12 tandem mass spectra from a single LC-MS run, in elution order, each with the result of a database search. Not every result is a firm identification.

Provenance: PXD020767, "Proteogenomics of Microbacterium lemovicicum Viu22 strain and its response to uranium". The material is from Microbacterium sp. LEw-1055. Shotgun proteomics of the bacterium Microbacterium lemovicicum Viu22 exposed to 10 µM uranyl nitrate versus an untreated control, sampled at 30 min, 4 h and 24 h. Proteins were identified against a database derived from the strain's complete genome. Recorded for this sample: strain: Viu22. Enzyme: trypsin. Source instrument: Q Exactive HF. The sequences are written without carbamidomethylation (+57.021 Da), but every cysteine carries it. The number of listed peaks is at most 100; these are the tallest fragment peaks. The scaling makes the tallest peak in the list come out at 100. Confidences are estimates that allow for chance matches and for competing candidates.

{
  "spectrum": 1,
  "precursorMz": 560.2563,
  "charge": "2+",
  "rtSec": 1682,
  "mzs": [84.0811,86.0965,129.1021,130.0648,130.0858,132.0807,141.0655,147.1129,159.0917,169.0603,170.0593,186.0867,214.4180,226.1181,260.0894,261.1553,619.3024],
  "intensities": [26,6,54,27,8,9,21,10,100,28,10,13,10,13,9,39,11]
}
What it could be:
- ANWESGDVNK | strong, 90%
Peak identities: 84.0811: imm(K-NH3), 129.1021: y1-H2O, 130.0858: y1-NH3, 147.1129: y1, 159.0917: imm(W), 169.0603: b2-NH3, 186.0867: b2, 260.0894: internal SGD, 261.1553: y2, 619.3024: y6

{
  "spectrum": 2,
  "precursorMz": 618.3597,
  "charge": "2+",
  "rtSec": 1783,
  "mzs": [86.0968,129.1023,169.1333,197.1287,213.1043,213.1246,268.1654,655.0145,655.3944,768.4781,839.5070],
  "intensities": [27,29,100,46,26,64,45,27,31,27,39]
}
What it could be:
- EAPVALASPPRK | strong, 90%
Peak identities: 86.0968: imm(L/I), 129.1023: y1-H2O, 268.1654: internal APV, 655.3944: y6, 768.4781: y7, 839.5070: y8

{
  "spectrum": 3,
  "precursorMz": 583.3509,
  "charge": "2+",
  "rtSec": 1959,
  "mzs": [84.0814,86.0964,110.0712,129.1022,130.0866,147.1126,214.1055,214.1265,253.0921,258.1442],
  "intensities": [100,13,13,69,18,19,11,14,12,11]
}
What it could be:
- KLIHDIVAEK | weak, 60%
Peak identities: 84.0814: imm(K-NH3), 86.0964: imm(L/I), 110.0712: imm(H), 129.1022: y1-H2O, 130.0866: y1-NH3, 147.1126: y1, 258.1442: y2-H2O

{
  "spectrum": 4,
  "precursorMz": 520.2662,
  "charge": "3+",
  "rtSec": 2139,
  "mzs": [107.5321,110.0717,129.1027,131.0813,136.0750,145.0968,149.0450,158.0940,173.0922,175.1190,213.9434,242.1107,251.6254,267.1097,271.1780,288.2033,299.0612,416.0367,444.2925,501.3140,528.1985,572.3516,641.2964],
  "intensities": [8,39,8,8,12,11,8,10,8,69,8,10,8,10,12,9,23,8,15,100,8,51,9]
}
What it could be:
- SSEHSISSATAGGVLR | strong, 90%
Peak identities: 110.0717: imm(H), 145.0968: internal AT-CO, 158.0940: y1-NH3, 173.0922: internal AT, 175.1190: y1, 267.1097: internal EH, 271.1780: y2-NH3, 288.2033: y2, 444.2925: y4, 501.3140: y5, 572.3516: y6

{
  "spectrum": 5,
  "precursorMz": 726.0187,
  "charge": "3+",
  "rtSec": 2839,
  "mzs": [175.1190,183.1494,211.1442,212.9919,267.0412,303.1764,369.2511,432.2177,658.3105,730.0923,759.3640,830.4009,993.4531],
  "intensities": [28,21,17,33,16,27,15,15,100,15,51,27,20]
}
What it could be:
- GDARPQPLYGQYATPEEQR | strong, 90%
Peak identities: 175.1190: y1, 183.1494: internal PL-CO, 211.1442: internal PL, 303.1764: y2, 432.2177: y3, 658.3105: y5, 759.3640: y6, 830.4009: y7, 993.4531: y8

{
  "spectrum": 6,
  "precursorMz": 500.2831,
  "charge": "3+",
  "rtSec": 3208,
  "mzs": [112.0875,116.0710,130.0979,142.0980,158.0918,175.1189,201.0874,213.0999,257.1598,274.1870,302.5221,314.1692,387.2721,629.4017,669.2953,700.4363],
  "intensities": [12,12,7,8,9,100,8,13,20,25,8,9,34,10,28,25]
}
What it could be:
- ERRDELAEIIVR | strong, 90%
Peak identities: 112.0875: imm(R-NH3), 158.0918: y1-NH3, 175.1189: y1, 201.0874: internal AE, 257.1598: y2-NH3, 274.1870: y2, 314.1692: internal ELA, 387.2721: y3, 629.4017: y5, 669.2953: b5-NH3, 700.4363: y6

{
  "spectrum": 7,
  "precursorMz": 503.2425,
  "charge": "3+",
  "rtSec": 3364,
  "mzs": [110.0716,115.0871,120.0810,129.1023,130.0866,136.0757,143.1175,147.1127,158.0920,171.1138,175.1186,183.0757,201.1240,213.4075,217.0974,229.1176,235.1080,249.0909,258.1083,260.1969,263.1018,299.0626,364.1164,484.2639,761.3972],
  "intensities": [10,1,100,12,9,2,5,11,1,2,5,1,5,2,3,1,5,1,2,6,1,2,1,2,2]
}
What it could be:
- FDTM(ox)VHSADDILK | strong, 90%
Peak identities: 110.0716: imm(H), 120.0810: imm(F), 129.1023: y1-H2O, 130.0866: y1-NH3, 147.1127: y1, 201.1240: internal DI-CO, 229.1176: internal DI, 235.1080: a2, 249.0909: internal TM(ox), 260.1969: y2, 263.1018: b2, 364.1164: internal DTM(ox), 761.3972: y7

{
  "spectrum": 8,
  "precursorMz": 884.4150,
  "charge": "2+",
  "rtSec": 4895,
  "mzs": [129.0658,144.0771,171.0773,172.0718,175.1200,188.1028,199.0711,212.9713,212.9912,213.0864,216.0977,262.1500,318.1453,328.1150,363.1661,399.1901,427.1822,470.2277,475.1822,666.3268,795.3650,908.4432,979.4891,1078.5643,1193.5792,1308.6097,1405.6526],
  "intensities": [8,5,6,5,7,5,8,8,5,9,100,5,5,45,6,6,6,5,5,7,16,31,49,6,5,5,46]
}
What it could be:
- TNFPDDVAIESSMVSR | very strong, 99%
Peak identities: 175.1200: y1, 188.1028: a2, 199.0711: b2-NH3, 213.0864: internal PD, 216.0977: b2, 262.1500: y2, 318.1453: internal SMV, 328.1150: internal PDD, 363.1661: b3, 427.1822: internal PDDV, 475.1822: internal FPDD, 666.3268: y6, 795.3650: y7, 908.4432: y8, 979.4891: y9, 1078.5643: y10, 1193.5792: y11, 1308.6097: y12, 1405.6526: y13

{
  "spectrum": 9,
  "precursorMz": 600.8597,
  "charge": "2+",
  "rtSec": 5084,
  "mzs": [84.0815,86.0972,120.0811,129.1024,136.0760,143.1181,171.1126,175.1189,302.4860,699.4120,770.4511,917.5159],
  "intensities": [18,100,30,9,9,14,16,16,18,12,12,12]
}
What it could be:
- VAIFAGGIPLSR | strong, 90%
Peak identities: 86.0972: imm(L/I), 120.0811: imm(F), 143.1181: a2, 171.1126: b2, 175.1189: y1, 699.4120: y7, 770.4511: y8, 917.5159: y9

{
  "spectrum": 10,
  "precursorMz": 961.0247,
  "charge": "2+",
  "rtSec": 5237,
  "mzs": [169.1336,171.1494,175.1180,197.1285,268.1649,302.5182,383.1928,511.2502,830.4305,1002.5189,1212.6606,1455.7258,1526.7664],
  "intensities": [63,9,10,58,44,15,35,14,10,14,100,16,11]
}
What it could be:
- VVPVADQPLATAAIEEAAR | strong, 90%
Peak identities: 169.1336: internal VP-CO, 171.1494: a2, 175.1180: y1, 197.1285: internal VP, 268.1649: internal PVA, 383.1928: internal PVAD, 511.2502: internal PVADQ, 830.4305: y8, 1002.5189: y10, 1212.6606: y12, 1455.7258: y14, 1526.7664: y15

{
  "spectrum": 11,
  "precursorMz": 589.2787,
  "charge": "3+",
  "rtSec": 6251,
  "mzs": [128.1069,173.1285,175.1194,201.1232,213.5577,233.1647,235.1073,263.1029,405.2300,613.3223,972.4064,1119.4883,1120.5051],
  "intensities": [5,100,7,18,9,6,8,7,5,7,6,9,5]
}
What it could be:
- SLADFLFDDEHAMVR | strong, 90%
Peak identities: 173.1285: a2, 175.1194: y1, 201.1232: b2, 235.1073: internal DF-CO, 263.1029: internal DF, 405.2300: y3, 613.3223: y5, 972.4064: y8, 1119.4883: y9

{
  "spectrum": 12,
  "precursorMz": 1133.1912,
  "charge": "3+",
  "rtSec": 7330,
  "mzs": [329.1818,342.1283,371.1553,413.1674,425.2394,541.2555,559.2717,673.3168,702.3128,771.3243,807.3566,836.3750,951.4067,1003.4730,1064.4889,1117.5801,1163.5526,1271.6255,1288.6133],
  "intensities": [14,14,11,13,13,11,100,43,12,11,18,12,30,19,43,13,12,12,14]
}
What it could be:
- TPASDFTSPVIDGWSDSLTGAEVLDYNPDEAK | strong, 90%
Peak identities: 329.1818: y3-H2O, 342.1283: internal PDE, 371.1553: internal PASD, 413.1674: internal PDEA, 425.2394: internal PVID, 541.2555: y5-H2O, 559.2717: y5, 673.3168: y6, 702.3128: b7-H2O, 807.3566: b8, 836.3750: y7, 951.4067: y8, 1003.4730: b10, 1064.4889: y9, 1163.5526: y10, 1288.6133: b13